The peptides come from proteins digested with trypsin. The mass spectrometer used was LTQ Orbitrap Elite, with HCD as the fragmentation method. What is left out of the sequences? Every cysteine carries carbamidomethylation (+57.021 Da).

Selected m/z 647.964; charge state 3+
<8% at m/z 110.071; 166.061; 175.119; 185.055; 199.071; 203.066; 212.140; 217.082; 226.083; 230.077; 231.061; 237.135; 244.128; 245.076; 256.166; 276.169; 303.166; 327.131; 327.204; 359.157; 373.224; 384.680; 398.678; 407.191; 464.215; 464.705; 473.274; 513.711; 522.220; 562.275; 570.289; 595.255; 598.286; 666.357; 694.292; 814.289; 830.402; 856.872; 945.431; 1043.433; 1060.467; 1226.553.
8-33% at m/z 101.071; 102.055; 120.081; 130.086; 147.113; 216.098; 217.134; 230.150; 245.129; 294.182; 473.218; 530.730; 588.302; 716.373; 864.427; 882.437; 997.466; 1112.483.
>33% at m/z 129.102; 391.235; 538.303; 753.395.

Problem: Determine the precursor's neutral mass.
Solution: From (m/z − 1.00728) × 3 we get 1940.870 Da.

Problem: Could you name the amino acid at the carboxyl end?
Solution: K, lysine.

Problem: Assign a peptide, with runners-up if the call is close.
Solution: TKKDDQNDDESQFPFK, 99%

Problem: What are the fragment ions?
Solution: y1 = 147.113, y2 = 294.182, y3 = 391.235, y4 = 538.303, y5 = 666.357, y6 = 753.395, y7 = 882.437, y8 = 997.466, y9 = 1112.483, y14++ = 856.872, b2 = 230.150, b4 = 473.274, b5 = 588.302, b7 = 830.402, b8 = 945.431, b8++ = 473.218, b9 = 1060.467, b9++ = 530.730, b10++ = 595.255, y1-H2O = 129.102, y1-NH3 = 130.086, y2-H2O = 276.169, y3-H2O = 373.224, y7-H2O = 864.427, b2-H2O = 212.140, b5-H2O = 570.289, b7-NH3++ = 407.191, b8-H2O++ = 464.215, b8-NH3++ = 464.705, b9-NH3 = 1043.433, b9-NH3++ = 522.220, b12-NH3++ = 694.292, int ES-H2O = 199.071, int DD-CO = 203.066, int SQ = 216.098, int ES = 217.082, int FP-CO = 217.134, int ND = 230.077, int DD = 231.061, int KD = 244.128, int DE = 245.076, int FP = 245.129, int KDD = 359.157, imm Q = 101.071, imm E = 102.055, imm F = 120.081

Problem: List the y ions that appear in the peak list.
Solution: y1, y2, y3, y4, y5, y6, y7, y8, y9 and y14.

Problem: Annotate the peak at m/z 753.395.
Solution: m/z 753.395 is y6: the last 6 residues (SQFPFK), charge 1+.